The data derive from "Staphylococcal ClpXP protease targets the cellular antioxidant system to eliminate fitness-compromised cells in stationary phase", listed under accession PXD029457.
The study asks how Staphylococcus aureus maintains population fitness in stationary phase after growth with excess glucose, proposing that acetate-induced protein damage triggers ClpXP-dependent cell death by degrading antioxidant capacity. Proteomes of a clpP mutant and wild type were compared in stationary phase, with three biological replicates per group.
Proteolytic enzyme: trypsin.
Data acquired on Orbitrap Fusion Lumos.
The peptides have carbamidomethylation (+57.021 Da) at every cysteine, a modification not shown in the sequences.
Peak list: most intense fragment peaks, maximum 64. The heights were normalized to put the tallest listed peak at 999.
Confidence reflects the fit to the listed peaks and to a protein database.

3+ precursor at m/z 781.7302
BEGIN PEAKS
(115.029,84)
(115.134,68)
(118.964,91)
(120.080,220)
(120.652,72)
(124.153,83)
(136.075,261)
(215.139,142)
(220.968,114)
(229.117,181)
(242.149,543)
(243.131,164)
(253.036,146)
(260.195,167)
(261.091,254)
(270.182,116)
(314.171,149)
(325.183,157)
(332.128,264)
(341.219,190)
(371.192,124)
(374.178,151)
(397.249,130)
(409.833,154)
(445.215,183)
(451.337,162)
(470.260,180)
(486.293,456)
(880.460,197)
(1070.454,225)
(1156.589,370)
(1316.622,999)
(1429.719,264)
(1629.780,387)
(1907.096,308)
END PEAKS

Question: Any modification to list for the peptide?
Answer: Modifications to report: none.

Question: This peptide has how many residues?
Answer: Its length is 20 residues.

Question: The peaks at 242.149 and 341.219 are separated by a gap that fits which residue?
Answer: The distance between the peaks is 99.070, which fits the residue mass of valine (V), 99.068.

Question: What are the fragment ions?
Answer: y2 +IK (260.195); y4 +PE (486.293); y7 +QEH (880.460); y9 +YL (1156.589); y10 +C (1316.622); y11 +I (1429.719); y13 +EA (1629.780); b3 +AGI (242.149); b4 +V (341.219); b5 +E (470.260); int(EI-CO) (215.139); int(VE) (229.117); int(EI) (243.131); int(ME) (261.091); int(GIV) (270.182); int(EAI) (314.171); int(MEA) (332.128); int(LQE) (371.192); imm(Y) (136.075)

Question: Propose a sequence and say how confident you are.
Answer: AGIVEIMEAICYLQEHPEIK [99%]

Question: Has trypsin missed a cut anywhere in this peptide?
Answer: Zero missed sites.

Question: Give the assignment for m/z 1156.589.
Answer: The ion observed at m/z 1156.589 is y9. It represents the last 9 residues (YLQEHPEIK), charge 1+.

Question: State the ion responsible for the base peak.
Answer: m/z 1316.622 is y10: the last 10 residues (CYLQEHPEIK), charge 1+.